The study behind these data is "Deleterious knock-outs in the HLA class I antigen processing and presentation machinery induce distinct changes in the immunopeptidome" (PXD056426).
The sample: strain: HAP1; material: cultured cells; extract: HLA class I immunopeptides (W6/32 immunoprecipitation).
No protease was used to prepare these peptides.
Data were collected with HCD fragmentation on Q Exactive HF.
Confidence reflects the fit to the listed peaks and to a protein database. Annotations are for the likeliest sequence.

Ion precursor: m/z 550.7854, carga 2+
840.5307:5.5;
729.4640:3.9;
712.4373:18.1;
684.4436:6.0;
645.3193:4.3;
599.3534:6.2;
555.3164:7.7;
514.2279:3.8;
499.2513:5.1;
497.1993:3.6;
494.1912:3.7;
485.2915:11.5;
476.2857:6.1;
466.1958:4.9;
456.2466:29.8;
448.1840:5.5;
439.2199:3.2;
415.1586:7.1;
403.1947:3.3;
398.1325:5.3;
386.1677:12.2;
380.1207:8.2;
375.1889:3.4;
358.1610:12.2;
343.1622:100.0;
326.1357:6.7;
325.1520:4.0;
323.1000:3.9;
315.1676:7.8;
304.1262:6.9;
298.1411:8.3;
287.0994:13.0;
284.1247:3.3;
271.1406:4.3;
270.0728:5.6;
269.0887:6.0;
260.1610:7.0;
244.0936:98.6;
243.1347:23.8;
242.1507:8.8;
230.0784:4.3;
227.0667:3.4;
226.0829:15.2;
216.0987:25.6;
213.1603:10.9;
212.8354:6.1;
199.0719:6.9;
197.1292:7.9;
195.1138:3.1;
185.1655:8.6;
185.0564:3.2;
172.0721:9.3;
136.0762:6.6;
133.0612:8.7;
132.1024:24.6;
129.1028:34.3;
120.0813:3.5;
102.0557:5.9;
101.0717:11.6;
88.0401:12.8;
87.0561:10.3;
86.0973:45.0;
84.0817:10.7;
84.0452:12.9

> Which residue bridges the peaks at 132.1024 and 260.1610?
The match is glutamine (Q): gap 128.0586, residue mass 128.0586.

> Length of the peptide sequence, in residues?
10 amino acid residues.

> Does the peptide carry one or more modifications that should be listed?
No, none to report.

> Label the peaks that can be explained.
[(132.1024, "y_1 +L"), (260.1610, "y_2 +Q"), (375.1889, "y_3 +D"), (645.3193, "y_6 +VGN"), (244.0936, "b_2 +NE"), (343.1622, "b_3 +V"), (456.2466, "b_4 +I"), (555.3164, "b_5 +V"), (242.1507, "y_2-H2O"), (243.1347, "y_2-NH3"), (358.1610, "y_3-NH3"), (226.0829, "b_2-H2O"), (227.0667, "b_2-NH3"), (325.1520, "b_3-H2O"), (326.1357, "b_3-NH3"), (439.2199, "b_4-NH3"), (87.0561, "a_1"), (216.0987, "a_2"), (315.1676, "a_3"), (172.0721, "internal GN"), (185.1655, "internal VI-CO"), (213.1603, "internal VI"), (230.0784, "internal ND"), (271.1406, "internal VGN"), (287.0994, "internal GND"), (386.1677, "internal VGND"), (415.1586, "internal GNDQ"), (84.0452, "Imm-E-H2O"), (86.0973, "Imm-L/I"), (88.0401, "Imm-D"), (101.0717, "Imm-Q"), (102.0557, "Imm-E")]

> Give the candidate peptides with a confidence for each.
NEVIVGNDQL
Confidence: 99%
Lower-ranked matches: nothing close

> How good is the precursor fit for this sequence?
Calculated m/z: 550.7828; error: +4.8 ppm.

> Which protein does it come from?
Translation initiation factor eIF2B subunit gamma (EIF2B3, Q9NR50), residues 440 to 449.